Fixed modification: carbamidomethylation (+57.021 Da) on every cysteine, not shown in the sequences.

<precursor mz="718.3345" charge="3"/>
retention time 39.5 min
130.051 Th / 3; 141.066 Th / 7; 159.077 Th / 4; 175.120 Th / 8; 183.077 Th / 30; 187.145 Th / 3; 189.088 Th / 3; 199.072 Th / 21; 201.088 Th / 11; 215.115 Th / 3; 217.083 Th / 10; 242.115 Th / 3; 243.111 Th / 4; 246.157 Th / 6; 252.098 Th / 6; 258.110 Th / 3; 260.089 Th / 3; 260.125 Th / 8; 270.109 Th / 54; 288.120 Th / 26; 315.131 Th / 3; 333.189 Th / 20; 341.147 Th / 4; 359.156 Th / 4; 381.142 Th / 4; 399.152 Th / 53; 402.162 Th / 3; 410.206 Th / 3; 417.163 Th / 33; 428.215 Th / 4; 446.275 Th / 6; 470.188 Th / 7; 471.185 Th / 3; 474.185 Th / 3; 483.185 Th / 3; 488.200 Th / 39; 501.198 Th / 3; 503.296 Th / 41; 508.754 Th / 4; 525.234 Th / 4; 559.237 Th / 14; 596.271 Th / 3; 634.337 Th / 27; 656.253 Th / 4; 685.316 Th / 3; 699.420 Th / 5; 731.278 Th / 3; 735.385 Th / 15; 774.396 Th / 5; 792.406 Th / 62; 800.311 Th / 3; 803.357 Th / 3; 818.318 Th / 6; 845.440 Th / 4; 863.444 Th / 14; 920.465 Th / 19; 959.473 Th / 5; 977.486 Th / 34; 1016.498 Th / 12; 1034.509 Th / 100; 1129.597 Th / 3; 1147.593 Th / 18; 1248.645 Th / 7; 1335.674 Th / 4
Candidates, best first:
* [Acetyl]-SASEAADGSSTLGGGAGTMGLSAR, 0.99
Mods: acetylation on the N-terminus
Elemental formula: C84H141N27O37S
Error: +5.3 ppm
Intensity explained: 92%
Measured neutral mass: 2151.982 Da
Residues whose order the peaks leave open: D7-S9
Fragment ions:
  130.051 b1
  141.066 int. AS-H2O
  159.077 int. AS
  175.120 y1
  183.077 b2-H2O
  189.088 int. ST
  199.072 int. SE-H2O
  201.088 b2
  217.083 int. SE
  243.111 int. GGGA
  246.157 y2
  258.110 int. AAD
  260.089 int. DGS
  260.125 a3
  270.109 b3-H2O
  288.120 b3
  315.131 int. AADG
  333.189 y3
  359.156 int. ASEA
  399.152 b4-H2O
  417.163 b4
  446.275 y4
  470.188 b5-H2O
  488.200 b5
  503.296 y5
  508.754 y12-H2O(2+)
  559.237 b6
  634.337 y6
  656.253 b7-H2O
  735.385 y7
  774.396 y8-H2O
  792.406 y8
  800.311 b9-H2O
  818.318 b9
  845.440 y9-H2O
  863.444 y9
  920.465 y10
  959.473 y11-H2O
  977.486 y11
  1016.498 y12-H2O
  1034.509 y12
  1147.593 y13
  1248.645 y14
  1335.674 y15

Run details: The sample analysed here came from Homo sapiens. The technique used to fragment the peptides was HCD.